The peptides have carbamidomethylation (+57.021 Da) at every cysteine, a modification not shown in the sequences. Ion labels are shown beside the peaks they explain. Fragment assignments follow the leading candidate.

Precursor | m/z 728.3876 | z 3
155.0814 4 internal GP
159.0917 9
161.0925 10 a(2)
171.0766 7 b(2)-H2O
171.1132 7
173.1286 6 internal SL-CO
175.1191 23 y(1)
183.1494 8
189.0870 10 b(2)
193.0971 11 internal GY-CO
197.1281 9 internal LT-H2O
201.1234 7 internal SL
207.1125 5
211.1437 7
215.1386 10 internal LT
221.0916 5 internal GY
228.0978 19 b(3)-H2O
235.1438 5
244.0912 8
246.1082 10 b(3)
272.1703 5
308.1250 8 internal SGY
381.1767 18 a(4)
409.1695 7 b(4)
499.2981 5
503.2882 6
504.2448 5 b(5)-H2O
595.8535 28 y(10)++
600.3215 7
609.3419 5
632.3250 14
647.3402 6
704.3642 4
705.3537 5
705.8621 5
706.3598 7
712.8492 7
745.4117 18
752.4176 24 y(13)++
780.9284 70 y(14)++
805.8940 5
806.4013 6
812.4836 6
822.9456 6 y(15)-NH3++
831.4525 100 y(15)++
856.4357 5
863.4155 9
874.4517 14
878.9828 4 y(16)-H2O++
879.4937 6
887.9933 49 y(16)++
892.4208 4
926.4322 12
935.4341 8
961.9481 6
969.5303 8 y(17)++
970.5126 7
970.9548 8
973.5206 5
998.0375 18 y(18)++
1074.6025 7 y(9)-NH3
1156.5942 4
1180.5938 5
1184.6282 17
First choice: TSGYLTGPTDVYVSLAQVRR
Reliability: good, 90%
Alternatives: none
Modifications: none | Chemical formula: C96H155N27O31 | Bond coverage: 8 of 19 | From protein: Transcription termination factor Rho (rho, Q0RD98) | Observed mass: 2182.141 Da | Residues the ladder does not order: T1-S2, P8-D10, V11-R19

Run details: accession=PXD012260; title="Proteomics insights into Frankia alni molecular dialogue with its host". Derived from Frankia alni ACN14a. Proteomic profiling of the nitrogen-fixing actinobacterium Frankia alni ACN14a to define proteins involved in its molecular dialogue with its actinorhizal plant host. The sample: strain: ACN14a. The peptides result from digestion with trypsin. The data come from Q Exactive.